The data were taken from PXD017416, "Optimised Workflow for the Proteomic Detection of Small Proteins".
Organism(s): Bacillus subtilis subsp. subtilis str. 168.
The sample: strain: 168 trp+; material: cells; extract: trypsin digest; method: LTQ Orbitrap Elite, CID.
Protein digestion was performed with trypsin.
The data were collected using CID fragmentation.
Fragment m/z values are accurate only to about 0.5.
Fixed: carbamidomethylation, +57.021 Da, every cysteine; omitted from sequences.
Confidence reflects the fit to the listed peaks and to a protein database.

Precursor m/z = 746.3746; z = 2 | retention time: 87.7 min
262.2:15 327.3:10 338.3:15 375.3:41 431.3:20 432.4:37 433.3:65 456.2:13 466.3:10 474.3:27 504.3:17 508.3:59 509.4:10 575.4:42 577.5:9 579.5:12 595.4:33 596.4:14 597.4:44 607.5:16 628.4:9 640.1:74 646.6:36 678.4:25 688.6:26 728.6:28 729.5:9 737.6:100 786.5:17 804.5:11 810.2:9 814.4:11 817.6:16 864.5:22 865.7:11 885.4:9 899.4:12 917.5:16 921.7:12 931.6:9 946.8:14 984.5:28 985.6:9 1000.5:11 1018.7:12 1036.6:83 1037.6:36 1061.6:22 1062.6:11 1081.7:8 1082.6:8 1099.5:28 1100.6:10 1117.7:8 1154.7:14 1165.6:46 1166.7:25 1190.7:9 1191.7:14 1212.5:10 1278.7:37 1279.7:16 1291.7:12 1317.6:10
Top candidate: SLTEDEELTVLSR
How sure: 90%
Chemical formula: C62H106N16O26
Monoisotopic mass: 1490.7464 Da
Precursor mass error: -7.9 ppm
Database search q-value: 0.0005
Protein: Uncharacterized protein YqeY (yqeY, P54464)
Protein positions: 44-56
Organism: Bacillus subtilis
Measured neutral mass: 1490.735 Da
Identified fragments:
262.2 15 y(2)
327.3 10 ?
338.3 15 ?
375.3 41 y(3)
431.3 20 b(4)
432.4 37 ?
433.3 65 ?
456.2 13 ?
466.3 10 ?
474.3 27 y(4)
504.3 17 ?
508.3 59 ?
509.4 10 ?
575.4 42 y(5)
577.5 9 ?
579.5 12 ?
595.4 33 ?
596.4 14 ?
597.4 44 ?
607.5 16 ?
628.4 9 ?
640.1 74 ?
646.6 36 y(11)(2+)
678.4 25 ?
688.6 26 y(6)
728.6 28 ?
729.5 9 ?
737.6 100 parent-H2O(2+)
786.5 17 b(7)-H2O
804.5 11 b(7)
810.2 9 ?
814.4 11 ?
817.6 16 y(7)
864.5 22 ?
865.7 11 ?
885.4 9 ?
899.4 12 b(8)-H2O
917.5 16 b(8)
921.7 12 ?
931.6 9 ?
946.8 14 ?
984.5 28 ?
985.6 9 ?
1000.5 11 b(9)-H2O
1018.7 12 ?
1036.6 83 ?
1037.6 36 ?
1061.6 22 y(9)
1062.6 11 y(9)+i
1081.7 8 ?
1082.6 8 ?
1099.5 28 b(10)-H2O
1100.6 10 b(10)-H2O+i
1117.7 8 b(10)
1154.7 14 ?
1165.6 46 ?
1166.7 25 ?
1190.7 9 y(10)
1191.7 14 ?
1212.5 10 ?
1278.7 37 ?
1279.7 16 ?
1291.7 12 y(11)
1317.6 10 b(12)